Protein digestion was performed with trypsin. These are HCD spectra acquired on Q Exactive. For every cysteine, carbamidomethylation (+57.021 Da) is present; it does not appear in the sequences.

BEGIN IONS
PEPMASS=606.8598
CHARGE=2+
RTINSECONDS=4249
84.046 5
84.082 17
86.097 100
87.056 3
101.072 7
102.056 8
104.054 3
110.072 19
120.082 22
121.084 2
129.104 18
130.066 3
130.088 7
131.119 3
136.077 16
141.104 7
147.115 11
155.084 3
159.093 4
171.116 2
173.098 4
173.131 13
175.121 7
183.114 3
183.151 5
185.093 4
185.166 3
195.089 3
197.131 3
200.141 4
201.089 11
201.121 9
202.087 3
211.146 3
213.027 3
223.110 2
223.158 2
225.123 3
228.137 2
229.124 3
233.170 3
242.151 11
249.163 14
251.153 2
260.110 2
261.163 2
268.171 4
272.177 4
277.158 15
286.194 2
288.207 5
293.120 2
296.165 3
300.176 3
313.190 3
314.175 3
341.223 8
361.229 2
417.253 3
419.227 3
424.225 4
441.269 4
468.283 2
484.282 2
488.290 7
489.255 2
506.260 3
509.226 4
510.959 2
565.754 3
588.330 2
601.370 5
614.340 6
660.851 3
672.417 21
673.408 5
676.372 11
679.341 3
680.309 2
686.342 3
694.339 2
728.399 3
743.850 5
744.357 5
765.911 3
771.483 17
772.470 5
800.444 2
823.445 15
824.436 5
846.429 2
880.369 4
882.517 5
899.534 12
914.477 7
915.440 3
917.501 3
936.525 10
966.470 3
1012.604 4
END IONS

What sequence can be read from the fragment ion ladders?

The 2+ precursor at m/z 606.8598 corresponds to a neutral mass of 1211.705 Da.

The y-ion series, read from the C-terminus, with a start of 19.018 (water plus a proton):
y1 175.121: +156.103 = R
y2 288.207: +113.086 = L/I
y3 417.253: +129.046 = E
y4 488.290: +71.037 = A
y5 601.370: +113.080 = L/I
y6 672.417: +71.047 = A
y7 771.483: +99.066 = V
y8 899.534: +128.051 = Q
From the last y ion to the intact peptide (MH+): 313.18 = residues left unassigned

Take a proton (1.007) as the start and read the b series from the N-terminus:
b2 201.089: +200.082 = maybe A + E; order not shown
b3 314.175: +113.086 = L/I

What the steps support is [gap 200.082]LQVALAELR; they leave the rest open. I and L are not distinguished.

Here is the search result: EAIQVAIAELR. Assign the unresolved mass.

Gap 200.082 -> EA (200.080)
The peptide's calculated mass is 1211.687 Da.

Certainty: 0.99
Marked peaks: y(1) +R (175.121), y(2) +L (288.207), y(3) +E (417.253), y(4) +A (488.290), y(5) +I (601.370), y(6) +A (672.417), y(7) +V (771.483), y(8) +Q (899.534), b(2) +EA (201.089), b(3) +I (314.175), y(8)-NH3 (882.517), y(8)-H2O^2+ (441.269), b(3)-H2O (296.165), b(4)-H2O (424.225), a(1) (102.056), int AIQ (313.190), int IQV (341.223), imm. E-H2O (84.046), imm. L/I (86.097), imm. Q (101.072)